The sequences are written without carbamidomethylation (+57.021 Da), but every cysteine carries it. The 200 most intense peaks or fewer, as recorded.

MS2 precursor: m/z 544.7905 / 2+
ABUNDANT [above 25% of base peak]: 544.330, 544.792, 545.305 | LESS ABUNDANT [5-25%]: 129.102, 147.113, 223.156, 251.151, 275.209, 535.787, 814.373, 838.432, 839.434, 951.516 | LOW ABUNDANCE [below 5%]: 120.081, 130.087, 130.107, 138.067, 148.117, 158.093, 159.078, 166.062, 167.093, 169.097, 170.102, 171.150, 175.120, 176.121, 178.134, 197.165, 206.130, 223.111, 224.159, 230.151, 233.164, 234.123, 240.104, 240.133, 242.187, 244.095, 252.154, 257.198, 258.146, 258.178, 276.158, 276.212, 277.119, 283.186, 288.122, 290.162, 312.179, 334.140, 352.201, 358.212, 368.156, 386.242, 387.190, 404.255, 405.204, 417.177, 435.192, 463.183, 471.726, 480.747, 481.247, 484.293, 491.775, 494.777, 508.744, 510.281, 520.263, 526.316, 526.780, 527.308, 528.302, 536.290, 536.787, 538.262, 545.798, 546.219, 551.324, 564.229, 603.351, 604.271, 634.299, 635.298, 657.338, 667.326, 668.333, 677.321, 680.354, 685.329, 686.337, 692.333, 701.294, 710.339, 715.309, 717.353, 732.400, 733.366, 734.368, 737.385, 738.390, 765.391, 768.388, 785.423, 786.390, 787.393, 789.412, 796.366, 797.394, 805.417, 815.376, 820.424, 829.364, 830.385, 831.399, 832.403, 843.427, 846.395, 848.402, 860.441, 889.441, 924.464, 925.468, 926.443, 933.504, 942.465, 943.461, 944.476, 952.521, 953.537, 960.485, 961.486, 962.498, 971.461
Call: HLTGEFEKK (confidence 0.99)
Molecular formula: C49H77N13O15
Calculated mass: 1087.5662 Da
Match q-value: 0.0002
Source protein: GTP-binding nuclear protein Ran (RAN, P62826)
Precursor neutral mass: 1087.566 Da
Peak assignments:
mz,ion
544.79,prec^2+
129.10,y1-18
838.43,y7
251.15,b2
223.16,a2
951.52,y8
147.11,y1
814.37,b7
839.43,y7 isotope
275.21,y2
535.79,prec-18^2+
536.29,prec-18^2+ isotope
130.09,y1-17
952.52,y8 isotope
737.39,y6
942.47,b8
120.08,imm F
538.26,b5
685.33,b6
815.38,b7 isotope
240.13,internal-EK-18
536.79,prec-18^2+ 2nd isotope
943.46,b8 isotope
820.42,y7-18
796.37,b7-18
252.15,b2 isotope
551.32,y4
258.15,internal-EK
352.20,b3
657.34,a6
257.20,y2-18
224.16,a2 isotope
924.46,b8-18
738.39,y6 isotope
404.26,y3
288.12,internal-TGE
230.15,internal-EK-28
130.11,y1-18 isotope
386.24,y3-18
667.33,b6-18
159.08,internal-TG
276.21,y2 isotope
686.34,b6 isotope
680.35,y5
925.47,b8-18 isotope
933.50,y8-18
277.12,internal-EF
258.18,y2-17
148.12,y1 isotope
463.18,internal-GEFE
668.33,b6-18 isotope
334.14,internal-GEF

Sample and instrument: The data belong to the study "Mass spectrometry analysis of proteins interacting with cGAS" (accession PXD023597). The material is from Homo sapiens. The sample: strain: HEK293A; material: cell lysate immunoprecipitate; extract: S-protein agarose pull-down, SDS-PAGE gel slices, trypsin digest. Proteins were cut into peptides with trypsin. Data were collected with HCD fragmentation on LTQ Orbitrap Elite.